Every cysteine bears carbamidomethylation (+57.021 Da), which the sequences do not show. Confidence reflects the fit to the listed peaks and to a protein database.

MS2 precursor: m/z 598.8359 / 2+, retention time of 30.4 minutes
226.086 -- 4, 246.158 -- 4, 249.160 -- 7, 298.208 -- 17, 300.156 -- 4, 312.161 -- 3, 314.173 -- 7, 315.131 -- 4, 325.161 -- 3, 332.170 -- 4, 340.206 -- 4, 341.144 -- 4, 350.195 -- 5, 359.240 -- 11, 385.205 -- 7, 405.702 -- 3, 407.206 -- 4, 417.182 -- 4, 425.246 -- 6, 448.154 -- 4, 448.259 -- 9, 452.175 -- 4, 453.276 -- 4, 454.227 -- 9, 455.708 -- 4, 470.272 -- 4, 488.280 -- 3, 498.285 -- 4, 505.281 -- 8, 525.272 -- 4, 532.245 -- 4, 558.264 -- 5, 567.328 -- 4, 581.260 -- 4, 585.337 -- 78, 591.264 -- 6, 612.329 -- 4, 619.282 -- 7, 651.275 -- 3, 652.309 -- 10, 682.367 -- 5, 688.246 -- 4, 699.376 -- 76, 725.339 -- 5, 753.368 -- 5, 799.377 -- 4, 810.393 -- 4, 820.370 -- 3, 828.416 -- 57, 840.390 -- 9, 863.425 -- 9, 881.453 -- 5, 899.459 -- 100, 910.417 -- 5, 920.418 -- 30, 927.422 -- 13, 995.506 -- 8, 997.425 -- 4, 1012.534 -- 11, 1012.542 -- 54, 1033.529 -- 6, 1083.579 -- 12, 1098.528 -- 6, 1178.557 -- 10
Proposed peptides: {"IAIAENPELAR": "50%", "LAIAENPELAR": "50%"}
Measured neutral mass: 1195.657 Da
What each peak is (best match): 246.158 (y2), 359.240 (y3), 488.280 (y4), 585.337 (y5), 699.376 (y6), 350.195 (y6++), 828.416 (y7), 899.459 (y8), 1012.542 (y9), 1083.579 (y10), 298.208 (b3), 498.285 (b5), 612.329 (b6), 470.272 (y4-H2O), 567.328 (y5-H2O), 405.702 (y7-H2O++), 881.453 (y8-H2O), 995.506 (y9-NH3), 314.173 (int IAE), 315.131 (int AEN), 341.144 (int ENP), 385.205 (int AIAE), 454.227 (int NPEL)

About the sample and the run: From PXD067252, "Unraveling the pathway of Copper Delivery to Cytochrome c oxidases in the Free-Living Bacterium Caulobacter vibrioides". Origin (species): Caulobacter vibrioides NA1000. Peptides were generated by digestion with trypsin. Data were collected on timsTOF Pro.